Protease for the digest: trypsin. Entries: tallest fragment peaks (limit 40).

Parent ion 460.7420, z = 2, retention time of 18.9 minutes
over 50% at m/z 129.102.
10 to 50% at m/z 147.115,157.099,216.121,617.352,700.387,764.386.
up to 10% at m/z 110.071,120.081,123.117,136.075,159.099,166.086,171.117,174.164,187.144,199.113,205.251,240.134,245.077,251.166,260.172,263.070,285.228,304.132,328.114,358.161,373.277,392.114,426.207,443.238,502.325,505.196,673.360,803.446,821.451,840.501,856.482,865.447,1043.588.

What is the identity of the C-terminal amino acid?
Lysine (K)

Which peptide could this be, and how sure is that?
#1 GVM(+15.99)DELLK (0.98)

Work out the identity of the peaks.
* 129.10 = a_2
* 700.39 = y_6-CH4SO
* 764.39 = y_6
* 147.12 = y_1
* 157.10 = b_2
* 617.35 = y_5
* 392.11 = M(+15.99)DE internal
* 505.20 = M(+15.99)DEL internal
* 502.33 = y_4
* 263.07 = M(+15.99)D internal
* 373.28 = y_3
* 358.16 = DEL internal
* 245.08 = DE internal
* 304.13 = b_3
* 240.13 = b_3-CH4SO

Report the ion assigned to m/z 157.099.
The signal at m/z 157.099 is annotated b_2: the first 2 residues (GV), charge 1+.

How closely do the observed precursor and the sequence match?
m/z calculated: 460.7415. Resulting error: +1.1 ppm.

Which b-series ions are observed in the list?
b2 and b3.

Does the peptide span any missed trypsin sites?
Count: 0.